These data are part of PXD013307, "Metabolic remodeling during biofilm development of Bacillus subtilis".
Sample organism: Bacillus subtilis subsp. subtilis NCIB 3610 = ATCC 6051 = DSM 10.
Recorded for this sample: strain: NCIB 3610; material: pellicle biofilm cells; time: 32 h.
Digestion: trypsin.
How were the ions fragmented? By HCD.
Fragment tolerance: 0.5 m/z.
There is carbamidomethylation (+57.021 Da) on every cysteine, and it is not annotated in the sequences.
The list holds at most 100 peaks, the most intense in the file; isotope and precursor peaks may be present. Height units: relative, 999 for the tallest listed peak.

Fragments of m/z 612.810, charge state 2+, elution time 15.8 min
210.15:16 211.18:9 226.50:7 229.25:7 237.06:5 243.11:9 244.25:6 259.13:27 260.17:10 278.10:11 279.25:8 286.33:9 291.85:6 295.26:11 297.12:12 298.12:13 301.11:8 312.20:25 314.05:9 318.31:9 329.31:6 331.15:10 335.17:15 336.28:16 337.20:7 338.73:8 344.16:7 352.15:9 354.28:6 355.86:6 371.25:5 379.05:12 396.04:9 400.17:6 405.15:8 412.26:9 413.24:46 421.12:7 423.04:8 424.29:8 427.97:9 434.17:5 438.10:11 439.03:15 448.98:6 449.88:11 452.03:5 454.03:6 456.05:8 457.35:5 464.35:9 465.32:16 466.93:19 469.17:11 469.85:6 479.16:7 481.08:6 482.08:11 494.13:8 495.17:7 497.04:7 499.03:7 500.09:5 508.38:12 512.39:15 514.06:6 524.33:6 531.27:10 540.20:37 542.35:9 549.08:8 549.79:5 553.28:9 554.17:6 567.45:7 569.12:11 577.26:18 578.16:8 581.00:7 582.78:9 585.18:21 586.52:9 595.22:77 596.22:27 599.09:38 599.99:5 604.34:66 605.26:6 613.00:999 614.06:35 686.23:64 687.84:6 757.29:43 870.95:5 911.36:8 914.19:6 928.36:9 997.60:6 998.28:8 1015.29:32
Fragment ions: nothing assigned
Possible peptides: no confident match
Precursor neutral mass: 1223.605 Da